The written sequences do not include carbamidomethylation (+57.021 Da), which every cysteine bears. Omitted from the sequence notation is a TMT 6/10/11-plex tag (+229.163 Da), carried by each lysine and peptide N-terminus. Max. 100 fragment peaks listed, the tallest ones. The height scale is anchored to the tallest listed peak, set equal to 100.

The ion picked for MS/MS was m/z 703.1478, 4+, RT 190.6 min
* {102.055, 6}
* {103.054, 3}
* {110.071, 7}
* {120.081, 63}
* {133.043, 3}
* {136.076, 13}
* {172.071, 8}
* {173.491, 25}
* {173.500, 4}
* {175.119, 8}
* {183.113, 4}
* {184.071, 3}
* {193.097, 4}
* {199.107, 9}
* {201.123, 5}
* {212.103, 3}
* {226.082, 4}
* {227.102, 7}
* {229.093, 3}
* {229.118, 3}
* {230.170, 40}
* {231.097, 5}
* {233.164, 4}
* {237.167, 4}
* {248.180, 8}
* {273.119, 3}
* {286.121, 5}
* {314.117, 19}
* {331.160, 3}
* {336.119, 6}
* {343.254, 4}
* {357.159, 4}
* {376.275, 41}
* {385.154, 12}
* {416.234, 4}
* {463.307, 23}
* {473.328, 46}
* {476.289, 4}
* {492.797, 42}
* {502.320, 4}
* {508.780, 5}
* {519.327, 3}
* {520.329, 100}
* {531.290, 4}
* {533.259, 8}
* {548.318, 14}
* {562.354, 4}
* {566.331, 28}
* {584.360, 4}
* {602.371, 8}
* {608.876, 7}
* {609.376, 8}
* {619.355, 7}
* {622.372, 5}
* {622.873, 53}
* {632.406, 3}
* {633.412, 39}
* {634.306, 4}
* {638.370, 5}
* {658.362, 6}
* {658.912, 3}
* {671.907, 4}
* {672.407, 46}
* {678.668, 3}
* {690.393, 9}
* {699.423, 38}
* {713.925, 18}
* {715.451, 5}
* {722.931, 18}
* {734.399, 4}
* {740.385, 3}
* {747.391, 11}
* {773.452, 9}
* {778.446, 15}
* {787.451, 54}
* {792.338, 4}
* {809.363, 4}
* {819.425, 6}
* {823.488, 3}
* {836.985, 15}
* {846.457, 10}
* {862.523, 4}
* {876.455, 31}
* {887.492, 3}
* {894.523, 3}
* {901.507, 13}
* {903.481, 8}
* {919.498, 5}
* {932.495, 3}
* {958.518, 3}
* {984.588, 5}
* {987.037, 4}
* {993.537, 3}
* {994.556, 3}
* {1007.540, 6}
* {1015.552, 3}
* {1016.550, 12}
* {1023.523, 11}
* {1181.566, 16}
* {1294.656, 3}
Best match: QKGPDFLVTEVENGGFLGSK, probability 99%
Calculated monoisotopic mass: 2808.5630 Da | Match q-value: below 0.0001 | Species: Sus scrofa | Observed mass: 2808.562 Da
Annotated peaks: 102.055 -> imm(E), 120.081 -> imm(F), 172.071 -> internal NG, 183.113 -> internal VT-18, 201.123 -> internal VT, 229.093 -> internal NGG, 229.118 -> internal EV, 230.170 -> whole tag, 231.097 -> internal TE, 376.275 -> y1, 463.307 -> y2, 492.797 -> b5^2+, 502.320 -> y3-18, 520.329 -> y3, 566.331 -> b6^2+, 622.873 -> b7^2+, 633.412 -> y4, 672.407 -> b8^2+, 713.925 -> b9-18^2+, 722.931 -> b9^2+, 778.446 -> b10-18^2+, 787.451 -> b10^2+, 836.985 -> b11^2+, 894.523 -> y7, 901.507 -> b12^2+, 984.588 -> b5, 987.037 -> b14^2+, 1015.552 -> b15^2+

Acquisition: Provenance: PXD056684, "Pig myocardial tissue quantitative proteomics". Biological source: Sus scrofa domesticus. The sample: strain: Large White; material: myocardial tissue. The peptides come from proteins digested with trypsin. The fragmentation method was HCD, and the measurements were made on Orbitrap Fusion.